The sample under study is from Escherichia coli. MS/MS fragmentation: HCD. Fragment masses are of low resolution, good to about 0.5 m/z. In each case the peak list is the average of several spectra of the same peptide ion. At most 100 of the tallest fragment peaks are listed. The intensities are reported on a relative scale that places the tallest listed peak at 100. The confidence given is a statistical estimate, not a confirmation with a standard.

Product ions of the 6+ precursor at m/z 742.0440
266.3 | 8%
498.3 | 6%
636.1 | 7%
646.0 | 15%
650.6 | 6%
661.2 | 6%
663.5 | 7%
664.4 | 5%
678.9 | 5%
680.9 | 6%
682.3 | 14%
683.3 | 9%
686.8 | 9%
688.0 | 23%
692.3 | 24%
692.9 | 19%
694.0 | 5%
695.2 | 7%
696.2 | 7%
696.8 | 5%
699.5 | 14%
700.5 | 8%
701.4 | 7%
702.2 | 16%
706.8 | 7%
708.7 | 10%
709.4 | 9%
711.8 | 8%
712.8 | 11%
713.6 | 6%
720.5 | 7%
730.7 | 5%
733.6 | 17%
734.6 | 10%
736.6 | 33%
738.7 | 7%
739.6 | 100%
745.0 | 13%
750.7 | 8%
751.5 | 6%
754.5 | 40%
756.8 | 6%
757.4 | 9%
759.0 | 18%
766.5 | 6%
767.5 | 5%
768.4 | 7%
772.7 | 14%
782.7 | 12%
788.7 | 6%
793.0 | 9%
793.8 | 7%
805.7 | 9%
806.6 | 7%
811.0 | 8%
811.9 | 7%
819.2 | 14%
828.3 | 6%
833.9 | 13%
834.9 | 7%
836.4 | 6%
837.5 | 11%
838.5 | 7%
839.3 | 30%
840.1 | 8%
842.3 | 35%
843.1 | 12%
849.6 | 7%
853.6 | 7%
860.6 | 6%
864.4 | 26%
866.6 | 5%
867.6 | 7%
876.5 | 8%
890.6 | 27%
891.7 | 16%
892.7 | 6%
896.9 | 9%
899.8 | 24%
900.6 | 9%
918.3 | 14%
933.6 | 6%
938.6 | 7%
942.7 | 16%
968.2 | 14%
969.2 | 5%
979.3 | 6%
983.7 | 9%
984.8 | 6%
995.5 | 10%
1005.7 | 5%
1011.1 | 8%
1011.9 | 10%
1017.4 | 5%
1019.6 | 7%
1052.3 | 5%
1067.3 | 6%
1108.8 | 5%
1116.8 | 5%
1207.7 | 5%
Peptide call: WATHGEPSEVNAHPHVSEHIVVVHN(deam)GIIENHEPLREEL(+6)K [0.90]; else WATHGEPSEVNAHPHVSEHIVVVHNGIIEN(deam)HEPLREEL(+6)K [0.05]
These differ only in where the modification sits.
PTMs: deamidation on N25 and a heavy SILAC label on L38; Calculated monoisotopic mass: 4446.2201 Da; Backbone bonds with an ion: 13 of 38; Stretches of unproven order: W1-E6, P7-E9, V10-H13, P14-E18, G26-H31, P33-E37, L38-K39
Assignments (first sequence):
- y2, 266.3
- b6, 682.3
- b13²⁺, 708.7
- y19³⁺, 745.0
- b14²⁺ or y12²⁺, 757.4
- y20³⁺, 782.7
- b22³⁺, 805.7
- y14²⁺, 842.3
- y7, 890.6
- y7 13C, 891.7
- y15²⁺, 899.8
- y16²⁺, 968.2
- b18²⁺, 983.7
- b9, 995.5
- y8, 1019.6
- y19²⁺, 1116.8
- b22²⁺, 1207.7